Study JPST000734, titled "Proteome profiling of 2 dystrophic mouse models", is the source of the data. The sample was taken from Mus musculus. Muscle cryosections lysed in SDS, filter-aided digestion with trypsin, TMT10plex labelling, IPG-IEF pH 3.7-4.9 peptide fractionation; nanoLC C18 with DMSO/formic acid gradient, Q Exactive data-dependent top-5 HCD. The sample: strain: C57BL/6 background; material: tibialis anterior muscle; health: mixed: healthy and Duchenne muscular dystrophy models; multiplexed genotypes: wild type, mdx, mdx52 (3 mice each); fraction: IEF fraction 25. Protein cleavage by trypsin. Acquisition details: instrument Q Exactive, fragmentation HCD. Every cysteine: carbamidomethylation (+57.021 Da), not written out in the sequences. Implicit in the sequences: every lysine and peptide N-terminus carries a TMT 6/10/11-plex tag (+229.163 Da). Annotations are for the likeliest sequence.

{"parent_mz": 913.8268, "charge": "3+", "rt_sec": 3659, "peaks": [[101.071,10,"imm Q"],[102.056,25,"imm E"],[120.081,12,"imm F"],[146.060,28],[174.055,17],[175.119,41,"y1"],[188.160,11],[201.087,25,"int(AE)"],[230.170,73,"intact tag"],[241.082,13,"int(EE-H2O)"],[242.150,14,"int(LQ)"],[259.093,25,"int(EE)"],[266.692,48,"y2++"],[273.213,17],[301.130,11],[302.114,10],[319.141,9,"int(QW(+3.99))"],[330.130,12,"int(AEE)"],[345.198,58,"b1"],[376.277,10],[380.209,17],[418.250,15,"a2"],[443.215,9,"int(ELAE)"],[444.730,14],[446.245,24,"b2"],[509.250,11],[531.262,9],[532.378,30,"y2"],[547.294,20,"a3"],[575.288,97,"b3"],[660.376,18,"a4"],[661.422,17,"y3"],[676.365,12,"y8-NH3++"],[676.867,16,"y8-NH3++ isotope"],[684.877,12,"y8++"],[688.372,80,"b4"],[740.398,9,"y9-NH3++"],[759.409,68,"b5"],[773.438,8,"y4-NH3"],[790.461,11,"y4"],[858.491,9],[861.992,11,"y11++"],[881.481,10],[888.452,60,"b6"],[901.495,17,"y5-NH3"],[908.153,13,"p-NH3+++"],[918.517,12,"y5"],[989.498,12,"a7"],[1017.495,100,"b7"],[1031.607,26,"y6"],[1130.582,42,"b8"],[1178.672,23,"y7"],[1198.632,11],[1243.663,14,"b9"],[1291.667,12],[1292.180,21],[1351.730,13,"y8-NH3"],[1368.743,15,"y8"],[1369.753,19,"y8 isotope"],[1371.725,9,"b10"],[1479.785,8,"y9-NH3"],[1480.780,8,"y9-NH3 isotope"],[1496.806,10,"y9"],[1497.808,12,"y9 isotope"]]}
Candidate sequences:
1. DTELAEELLQW(+3.99)FLQEEKR (confidence 0.90)
PTMs: oxidation to kynurenine on W11; Calculated mass: 2738.4533 Da; Mass error: +1.9 ppm; Bonds covered: 17 of 17; Measured neutral mass: 2738.459 Da; Order not fixed by the main ion series: none